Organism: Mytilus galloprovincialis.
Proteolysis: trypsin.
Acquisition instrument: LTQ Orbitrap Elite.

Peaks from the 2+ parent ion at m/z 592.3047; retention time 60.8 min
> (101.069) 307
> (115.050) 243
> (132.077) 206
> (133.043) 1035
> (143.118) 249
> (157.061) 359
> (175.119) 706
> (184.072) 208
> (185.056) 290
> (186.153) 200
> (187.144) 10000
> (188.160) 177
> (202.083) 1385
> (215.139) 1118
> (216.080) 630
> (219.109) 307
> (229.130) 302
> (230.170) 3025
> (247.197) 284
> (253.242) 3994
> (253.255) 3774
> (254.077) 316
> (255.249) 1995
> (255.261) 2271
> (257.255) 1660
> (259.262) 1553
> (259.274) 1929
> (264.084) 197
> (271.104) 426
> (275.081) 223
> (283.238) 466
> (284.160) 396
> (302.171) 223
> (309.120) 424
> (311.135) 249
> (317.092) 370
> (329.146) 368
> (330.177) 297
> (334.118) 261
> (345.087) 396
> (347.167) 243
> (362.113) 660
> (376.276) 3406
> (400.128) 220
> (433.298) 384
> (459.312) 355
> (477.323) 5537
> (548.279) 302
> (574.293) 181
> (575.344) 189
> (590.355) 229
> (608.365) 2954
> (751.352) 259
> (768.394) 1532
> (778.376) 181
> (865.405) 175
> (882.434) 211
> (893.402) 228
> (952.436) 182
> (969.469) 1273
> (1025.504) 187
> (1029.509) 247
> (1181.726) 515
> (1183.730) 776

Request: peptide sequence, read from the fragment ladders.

Converting the precursor at m/z 592.3047 (2+) to neutral mass gives 1182.595 Da.

y ladder, read from the C-terminal end, beginning with water plus a proton (19.018):
y1 376.276: +357.258 = K(+229.16)
y2 477.323: +101.047 = T
y3 608.365: +131.042 = M
y4 768.394: +160.029 = C(+57.02)
y5 882.434: +114.040 = N
y6 969.469: +87.035 = S
Spacing between the final y ion and MH+: 214.13 = a gap that fits L/I + T (order open)

Reading the b ions from the N-terminus, with a proton (1.007) as the start:
b2 215.139: +214.132 = a gap that fits L/I + T (order open)
b3 302.171: +87.032 = S

These steps get as far as [214.132 Da]SNC(cam)MTK(tmt), leaving the gaps open.

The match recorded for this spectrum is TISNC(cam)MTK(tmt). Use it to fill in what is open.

TI weighs 214.132, for the gap of 214.132.
Whole peptide: calculated 1182.594 Da, measured 1182.595.

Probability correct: 0.99
Matched peaks: immonium C(cam) (133.043), int(SN-H2O) (184.072), a(2) (187.144), int(SN) (202.083), b(2) (215.139), tag ion (230.170), int(NC(cam)) (275.081), b(3)-H2O (284.160), b(3) (302.171), int(SNC(cam)) (362.113), y(1) (376.276), y(2)-H2O (459.312), y(2) (477.323), y(3)-H2O (590.355), y(3) (608.365), y(4) (768.394), y(5)-NH3 (865.405), y(5) (882.434), y(6)-NH3 (952.436), y(6) (969.469)